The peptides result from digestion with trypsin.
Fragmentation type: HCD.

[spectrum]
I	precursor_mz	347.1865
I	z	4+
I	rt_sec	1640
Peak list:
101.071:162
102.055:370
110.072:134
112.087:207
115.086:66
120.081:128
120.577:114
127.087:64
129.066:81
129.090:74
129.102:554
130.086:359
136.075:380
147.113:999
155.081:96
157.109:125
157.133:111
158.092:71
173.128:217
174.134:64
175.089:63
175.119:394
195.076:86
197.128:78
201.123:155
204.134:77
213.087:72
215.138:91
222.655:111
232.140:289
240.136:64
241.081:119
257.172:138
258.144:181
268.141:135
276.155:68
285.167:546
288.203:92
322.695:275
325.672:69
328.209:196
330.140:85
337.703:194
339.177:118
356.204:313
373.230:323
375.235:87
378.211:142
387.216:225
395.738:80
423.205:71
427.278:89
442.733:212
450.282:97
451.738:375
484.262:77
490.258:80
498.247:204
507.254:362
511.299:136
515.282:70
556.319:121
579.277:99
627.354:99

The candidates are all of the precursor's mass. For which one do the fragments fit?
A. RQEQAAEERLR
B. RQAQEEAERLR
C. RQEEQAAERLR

B. How many b and y ions match? 5 for A, 9 for B and 5 for C.

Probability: 0.99
Labelled peaks: 175.119 y_1 +R, 288.203 y_2 +L, 222.655 y_3^2 +R, 322.695 y_5^2 +AE, 387.216 y_6^2 +E, 451.738 y_7^2 +E, 285.167 b_2 +RQ, 356.204 b_3 +A, 484.262 b_4 +Q, 157.109 y_1-H2O, 158.092 y_1-NH3, 427.278 y_3-NH3, 556.319 y_4-NH3, 627.354 y_5-NH3, 378.211 y_6-H2O^2, 442.733 y_7-H2O^2, 507.254 y_8-NH3^2, 268.141 b_2-NH3, 339.177 b_3-NH3, 257.172 a_2, 328.209 a_3, 101.071 imm(Q), 102.055 imm(E), 112.087 imm(R-NH3)